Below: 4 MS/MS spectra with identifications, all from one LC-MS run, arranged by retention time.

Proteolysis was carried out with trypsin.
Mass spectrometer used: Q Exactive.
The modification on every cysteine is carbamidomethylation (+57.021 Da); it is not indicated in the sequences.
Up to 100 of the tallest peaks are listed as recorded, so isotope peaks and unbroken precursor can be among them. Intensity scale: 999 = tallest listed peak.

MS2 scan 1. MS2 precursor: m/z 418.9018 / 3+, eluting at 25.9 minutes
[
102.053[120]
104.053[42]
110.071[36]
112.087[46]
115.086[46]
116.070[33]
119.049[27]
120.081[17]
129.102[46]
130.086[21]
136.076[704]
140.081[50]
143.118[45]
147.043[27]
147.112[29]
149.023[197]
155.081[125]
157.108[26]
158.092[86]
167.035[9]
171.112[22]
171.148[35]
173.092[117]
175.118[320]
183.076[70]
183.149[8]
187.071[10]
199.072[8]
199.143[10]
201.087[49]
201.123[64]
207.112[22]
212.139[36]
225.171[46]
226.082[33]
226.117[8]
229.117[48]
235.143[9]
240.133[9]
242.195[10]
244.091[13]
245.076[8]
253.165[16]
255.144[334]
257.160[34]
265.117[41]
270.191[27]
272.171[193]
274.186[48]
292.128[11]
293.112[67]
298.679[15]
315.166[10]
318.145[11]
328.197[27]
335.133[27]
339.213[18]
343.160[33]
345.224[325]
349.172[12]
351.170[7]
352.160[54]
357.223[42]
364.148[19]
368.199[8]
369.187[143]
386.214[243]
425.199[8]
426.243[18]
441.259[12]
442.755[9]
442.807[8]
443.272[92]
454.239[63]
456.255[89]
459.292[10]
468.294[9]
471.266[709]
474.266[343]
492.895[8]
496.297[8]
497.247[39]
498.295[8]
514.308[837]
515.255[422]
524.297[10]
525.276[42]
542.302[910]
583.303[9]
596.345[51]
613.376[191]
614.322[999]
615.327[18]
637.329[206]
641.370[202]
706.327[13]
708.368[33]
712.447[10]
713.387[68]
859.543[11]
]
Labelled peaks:
* 112.087 = imm(R-NH3)
* 143.118 = int AV-CO
* 157.108 = y1-H2O
* 158.092 = y1-NH3
* 171.112 = int AV
* 171.148 = int VV-CO
* 175.118 = y1
* 199.143 = int VV
* 201.123 = int LS
* 226.082 = int EN-H2O
* 229.117 = int VE
* 242.195 = a2
* 244.091 = int EN
* 253.165 = b2-NH3
* 255.144 = y2-NH3
* 270.191 = b2
* 272.171 = y2
* 315.166 = int LSN
* 339.213 = b3-H2O
* 343.160 = int VEN
* 357.223 = b3
* 369.187 = y3-NH3
* 386.214 = y3
* 443.272 = a4
* 454.239 = b4-NH3
* 471.266 = b4
* 497.247 = y4-H2O
* 514.308 = a5
* 515.255 = y4
* 524.297 = b5-H2O
* 525.276 = b5-NH3
* 542.302 = b5
* 613.376 = a6
* 614.322 = y5
* 615.327 = y5 isotope
* 641.370 = b6
* 713.387 = y6
Candidates:
1. RLSNAVVENPR: 0.99
PTMs: none
Backbone bonds with an ion: 9 of 10
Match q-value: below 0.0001
Apparently also in the isolation window: EAYEAVR (2+, m/z 419.21): b2 201.087, y2 274.186, y3 345.224, b3 364.148, y4 474.266, y5 637.329, y6 708.368

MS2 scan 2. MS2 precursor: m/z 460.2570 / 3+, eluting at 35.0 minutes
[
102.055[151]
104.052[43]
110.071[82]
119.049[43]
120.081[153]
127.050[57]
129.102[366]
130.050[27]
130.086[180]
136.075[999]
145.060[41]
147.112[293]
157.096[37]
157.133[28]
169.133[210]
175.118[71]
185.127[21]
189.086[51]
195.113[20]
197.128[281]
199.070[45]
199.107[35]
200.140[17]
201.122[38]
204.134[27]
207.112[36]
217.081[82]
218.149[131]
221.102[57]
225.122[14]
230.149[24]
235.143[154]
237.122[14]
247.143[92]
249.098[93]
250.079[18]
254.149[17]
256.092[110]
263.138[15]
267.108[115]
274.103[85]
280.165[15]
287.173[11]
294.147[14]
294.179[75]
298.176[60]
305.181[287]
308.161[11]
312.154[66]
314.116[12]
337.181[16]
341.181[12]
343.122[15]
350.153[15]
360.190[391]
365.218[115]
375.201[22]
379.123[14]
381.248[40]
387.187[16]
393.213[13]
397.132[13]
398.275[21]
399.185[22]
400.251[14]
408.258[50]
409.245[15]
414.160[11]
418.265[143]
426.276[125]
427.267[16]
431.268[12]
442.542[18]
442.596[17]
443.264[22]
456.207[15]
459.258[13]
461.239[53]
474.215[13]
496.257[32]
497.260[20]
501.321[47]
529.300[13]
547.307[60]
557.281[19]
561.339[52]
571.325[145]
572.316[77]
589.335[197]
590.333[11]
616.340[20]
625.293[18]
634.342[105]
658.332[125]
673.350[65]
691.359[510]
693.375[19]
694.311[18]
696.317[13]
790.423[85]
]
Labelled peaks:
* 102.055 = imm(E)
* 127.050 = int GS-H2O
* 129.102 = y1-H2O
* 130.086 = y1-NH3
* 136.075 = imm(Y)
* 145.060 = int GS
* 147.112 = y1
* 157.096 = int VG
* 169.133 = int PV-CO
* 189.086 = int SE-CO
* 197.128 = int PV
* 199.070 = int SE-H2O
* 199.107 = int TP
* 200.140 = y2-H2O
* 201.122 = y2-NH3
* 217.081 = int SE
* 218.149 = y2
* 230.149 = b2
* 235.143 = int VY-CO
* 256.092 = int GSE-H2O
* 263.138 = int VY
* 274.103 = int GSE
* 280.165 = int TPV-H2O
* 287.173 = y3-H2O
* 298.176 = int TPV
* 305.181 = y3
* 337.181 = y7-H2O++
* 360.190 = int PVY
* 387.187 = int GSEL
* 400.251 = y4-H2O
* 408.258 = b4-H2O
* 409.245 = b4-NH3
* 418.265 = y4
* 459.258 = int PVYV
* 461.239 = int TPVY
* 529.300 = y5-H2O
* 547.307 = y5
* 561.339 = a5
* 571.325 = b5-H2O
* 589.335 = b5
* 590.333 = b5 isotope
* 634.342 = y6
* 673.350 = y7-H2O
* 691.359 = y7
* 790.423 = y8
Candidates:
1. KTPVYVGSELSAK: 0.99
PTMs: none
Backbone bonds with an ion: 9 of 12
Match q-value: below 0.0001

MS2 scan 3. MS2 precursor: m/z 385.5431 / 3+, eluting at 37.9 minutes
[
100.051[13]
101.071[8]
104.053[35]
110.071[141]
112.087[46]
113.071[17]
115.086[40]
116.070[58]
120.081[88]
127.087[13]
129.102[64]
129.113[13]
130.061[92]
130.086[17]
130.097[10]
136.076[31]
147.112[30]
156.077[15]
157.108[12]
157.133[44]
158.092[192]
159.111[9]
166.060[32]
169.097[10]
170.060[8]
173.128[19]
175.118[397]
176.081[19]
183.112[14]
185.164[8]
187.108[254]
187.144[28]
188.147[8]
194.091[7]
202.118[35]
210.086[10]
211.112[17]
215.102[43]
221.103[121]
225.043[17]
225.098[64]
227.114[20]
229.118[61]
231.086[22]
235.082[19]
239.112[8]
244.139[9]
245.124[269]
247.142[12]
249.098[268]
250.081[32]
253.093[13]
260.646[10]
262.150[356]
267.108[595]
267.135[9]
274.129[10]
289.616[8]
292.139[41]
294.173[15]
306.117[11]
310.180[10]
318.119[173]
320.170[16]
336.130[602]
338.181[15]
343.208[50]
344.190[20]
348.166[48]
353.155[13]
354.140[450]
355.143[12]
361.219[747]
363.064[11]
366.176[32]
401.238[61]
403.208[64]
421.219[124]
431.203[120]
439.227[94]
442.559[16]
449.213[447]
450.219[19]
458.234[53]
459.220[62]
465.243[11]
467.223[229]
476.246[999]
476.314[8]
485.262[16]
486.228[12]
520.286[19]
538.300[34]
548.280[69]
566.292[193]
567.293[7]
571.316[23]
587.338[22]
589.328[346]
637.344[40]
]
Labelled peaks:
* 110.071 = imm(H)
* 112.087 = imm(R-NH3)
* 129.113 = imm(R)
* 157.108 = y1-H2O
* 158.092 = y1-NH3
* 159.111 = int VS-CO
* 169.097 = int VS-H2O
* 175.118 = y1
* 187.108 = int VS
* 215.102 = int DV
* 225.098 = int HS
* 229.118 = int LD
* 239.112 = a2
* 244.139 = y2-H2O
* 245.124 = y2-NH3
* 249.098 = b2-H2O
* 262.150 = y2
* 267.108 = b2
* 320.170 = int HSI-H2O
* 336.130 = b3-H2O
* 338.181 = int HSI
* 343.208 = y3-H2O
* 344.190 = y3-NH3
* 354.140 = b3
* 355.143 = b3 isotope
* 361.219 = y3
* 439.227 = a4
* 449.213 = b4-H2O
* 450.219 = b4-H2O isotope
* 458.234 = y4-H2O
* 459.220 = y4-NH3
* 467.223 = b4
* 476.246 = y4
* 538.300 = a5
* 548.280 = b5-H2O
* 566.292 = b5
* 567.293 = b5 isotope
* 571.316 = y5-H2O
* 589.328 = y5
Candidates:
1. EHSIVLDVSR: 0.99
PTMs: none
Backbone bonds with an ion: 8 of 9
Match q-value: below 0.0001

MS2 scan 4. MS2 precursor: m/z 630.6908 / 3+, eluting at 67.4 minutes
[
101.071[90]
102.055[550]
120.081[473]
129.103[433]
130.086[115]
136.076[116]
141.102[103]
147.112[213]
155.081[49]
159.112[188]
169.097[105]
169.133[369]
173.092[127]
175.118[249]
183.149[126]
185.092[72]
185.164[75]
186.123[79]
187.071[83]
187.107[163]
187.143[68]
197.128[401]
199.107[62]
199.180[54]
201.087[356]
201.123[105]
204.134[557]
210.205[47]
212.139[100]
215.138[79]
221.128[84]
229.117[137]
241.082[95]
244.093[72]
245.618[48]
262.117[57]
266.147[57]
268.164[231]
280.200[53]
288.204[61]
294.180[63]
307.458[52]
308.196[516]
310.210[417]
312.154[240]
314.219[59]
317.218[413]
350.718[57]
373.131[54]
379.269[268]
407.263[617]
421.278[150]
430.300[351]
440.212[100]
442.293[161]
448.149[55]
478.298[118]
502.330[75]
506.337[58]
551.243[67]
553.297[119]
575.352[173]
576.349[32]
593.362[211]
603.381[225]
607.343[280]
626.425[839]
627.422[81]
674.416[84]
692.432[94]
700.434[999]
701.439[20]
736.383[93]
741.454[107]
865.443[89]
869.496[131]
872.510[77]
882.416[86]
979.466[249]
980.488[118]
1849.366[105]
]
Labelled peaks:
* 102.055 = imm(E)
* 129.103 = y1-H2O
* 130.086 = y1-NH3
* 147.112 = y1
* 159.112 = y3++
* 169.097 = b2-H2O
* 186.123 = y2-H2O
* 187.107 = b2
* 204.134 = y2
* 244.093 = int GAD
* 268.164 = b3-H2O
* 294.180 = int VPP
* 308.196 = int PPL
* 310.210 = int PLV
* 312.154 = int DPV
* 317.218 = y3
* 373.131 = int EGAD
* 407.263 = int VPPL
* 430.300 = y4
* 478.298 = int PPLVA
* 575.352 = b6-H2O
* 593.362 = b6
* 607.343 = int PPLVAE
* 626.425 = y6
* 627.422 = y6 isotope
* 674.416 = b7-H2O
* 692.432 = b7
* 741.454 = y7
* 869.496 = y9
Candidates:
1. VSVPPLVAEEGADPVLLGK: 0.99
PTMs: none
Backbone bonds with an ion: 10 of 18
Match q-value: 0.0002